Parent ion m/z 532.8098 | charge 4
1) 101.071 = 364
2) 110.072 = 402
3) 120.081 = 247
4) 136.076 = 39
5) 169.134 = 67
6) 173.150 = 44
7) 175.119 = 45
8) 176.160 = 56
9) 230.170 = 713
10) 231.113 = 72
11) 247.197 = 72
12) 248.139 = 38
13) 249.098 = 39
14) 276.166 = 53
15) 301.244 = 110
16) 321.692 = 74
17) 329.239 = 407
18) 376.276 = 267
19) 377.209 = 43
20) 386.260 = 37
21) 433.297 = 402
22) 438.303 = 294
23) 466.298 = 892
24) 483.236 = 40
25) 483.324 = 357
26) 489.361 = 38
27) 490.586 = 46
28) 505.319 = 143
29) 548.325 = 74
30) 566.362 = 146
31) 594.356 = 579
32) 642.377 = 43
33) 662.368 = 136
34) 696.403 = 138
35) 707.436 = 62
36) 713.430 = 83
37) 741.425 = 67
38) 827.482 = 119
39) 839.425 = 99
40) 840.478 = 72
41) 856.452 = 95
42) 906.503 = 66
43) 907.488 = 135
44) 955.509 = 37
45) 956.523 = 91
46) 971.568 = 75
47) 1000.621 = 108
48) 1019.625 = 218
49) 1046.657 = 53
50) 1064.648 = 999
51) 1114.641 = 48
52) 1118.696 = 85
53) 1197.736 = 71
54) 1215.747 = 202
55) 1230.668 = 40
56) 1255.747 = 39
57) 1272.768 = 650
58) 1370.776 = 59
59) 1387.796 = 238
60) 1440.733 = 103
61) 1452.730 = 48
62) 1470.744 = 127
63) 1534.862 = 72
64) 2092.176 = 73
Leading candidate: [TMT6plex]-VHQFN[Deamidated]GPVK[TMT6plex]NDGK[TMT6plex], probability 99%
PTMs: a TMT 6/10/11-plex tag on the N-terminus, deamidation on N5, a TMT 6/10/11-plex tag on K9 and a TMT 6/10/11-plex tag on K13; Elemental formula: C87[13C]12H157N22[15N]3O26; Calculated monoisotopic mass: 2127.2045 Da; Share of listed intensity explained: 66%; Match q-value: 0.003; Protein's organism: Staphylococcus aureus; Precursor neutral mass: 2127.210 Da; Order not shown by the fragments: none
What each peak is: y1 376.28 | y2 433.30 | y3 548.33 | y4 662.37 | y5 1019.63 | y6 1118.70 | y7 1215.75 | y8 1272.77 | y9 1387.80 | y10 1534.86 | b1 329.24 | b2 466.30 | b3 594.36 | b4 741.43 | b5 856.45 | y7-H2O 1197.74 | y8-NH3 1255.75 | y9-NH3 1370.78 | b5-NH3 839.43 | a1 301.24 | a2 438.30 | a3 566.36 | a4 713.43 | internal PVK[TMT6plex]NDG 840.48 | Imm-Q 101.07 | Imm-H 110.07 | Imm-F 120.08 | whole tag 230.17

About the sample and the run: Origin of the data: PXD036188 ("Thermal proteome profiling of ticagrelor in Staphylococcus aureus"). Organism of origin: Staphylococcus aureus. Protease for the digest: trypsin. For these measurements the instrument was Q Exactive.